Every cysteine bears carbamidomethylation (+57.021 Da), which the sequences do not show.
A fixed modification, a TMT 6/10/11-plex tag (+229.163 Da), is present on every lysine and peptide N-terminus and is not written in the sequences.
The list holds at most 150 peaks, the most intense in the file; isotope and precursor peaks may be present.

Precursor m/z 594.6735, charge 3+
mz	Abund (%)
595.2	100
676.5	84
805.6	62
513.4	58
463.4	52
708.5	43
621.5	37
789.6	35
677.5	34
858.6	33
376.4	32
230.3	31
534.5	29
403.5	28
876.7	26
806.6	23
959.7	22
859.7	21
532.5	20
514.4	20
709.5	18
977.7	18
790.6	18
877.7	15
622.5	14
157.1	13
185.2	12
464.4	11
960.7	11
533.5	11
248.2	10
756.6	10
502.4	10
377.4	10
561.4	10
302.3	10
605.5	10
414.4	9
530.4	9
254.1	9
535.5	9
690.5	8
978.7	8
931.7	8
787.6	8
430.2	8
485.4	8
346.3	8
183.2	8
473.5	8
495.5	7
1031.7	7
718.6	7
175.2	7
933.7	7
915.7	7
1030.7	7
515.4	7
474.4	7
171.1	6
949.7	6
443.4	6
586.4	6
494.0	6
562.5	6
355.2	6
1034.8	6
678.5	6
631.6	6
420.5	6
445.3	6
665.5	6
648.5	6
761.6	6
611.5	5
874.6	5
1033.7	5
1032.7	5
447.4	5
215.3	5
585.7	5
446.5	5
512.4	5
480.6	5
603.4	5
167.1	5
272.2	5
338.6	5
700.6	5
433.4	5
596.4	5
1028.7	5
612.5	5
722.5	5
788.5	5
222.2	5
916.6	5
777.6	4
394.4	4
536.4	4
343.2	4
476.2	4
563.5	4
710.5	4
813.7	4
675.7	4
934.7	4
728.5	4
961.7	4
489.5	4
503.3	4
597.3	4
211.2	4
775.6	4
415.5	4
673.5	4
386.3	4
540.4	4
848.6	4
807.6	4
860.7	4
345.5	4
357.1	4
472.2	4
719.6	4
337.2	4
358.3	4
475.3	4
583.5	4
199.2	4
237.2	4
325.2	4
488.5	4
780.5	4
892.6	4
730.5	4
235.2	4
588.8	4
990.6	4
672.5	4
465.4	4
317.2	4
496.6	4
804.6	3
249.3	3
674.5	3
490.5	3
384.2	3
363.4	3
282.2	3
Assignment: PSVYLSTPSSASK
Posterior probability: 99%
Precursor error: +0.6 ppm
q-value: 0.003
Protein's organism: Homo sapiens
Residues the ladder does not order: P1-S2
Labelled peaks: 676.5 (b4+) | 805.6 (y6+) | 513.4 (b3+) | 463.4 (y2+) | 708.5 (y5+) | 621.5 (y4+) | 789.6 (b5+) | 677.5 (b4+ isotope) | 858.6 (b6-H2O+) | 376.4 (y1+) | 534.5 (y3+) | 403.5 (y6++) | 876.7 (b6+) | 806.6 (y6+ isotope) | 959.7 (b7-H2O+) | 859.7 (b6-H2O+ isotope) | 514.4 (b3+ isotope) | 709.5 (y5+ isotope) | 977.7 (b7+) | 790.6 (b5+ isotope) | 877.7 (b6+ isotope) | 622.5 (y4+ isotope) | 464.4 (y2+ isotope) | 960.7 (b7-H2O+ isotope) | 377.4 (y1+ isotope) | 414.4 (b2+) | 535.5 (y3+ isotope) | 690.5 (y5-H2O+) | 978.7 (b7+ isotope) | 485.4 (a3+) | 495.5 (b3-H2O+)

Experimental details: The sample analysed here came from Homo sapiens. Proteolysis was carried out with trypsin. Instrument used: Orbitrap Fusion. Fragmentation used: HCD. MS2 resolution: low (0.5 m/z tolerance).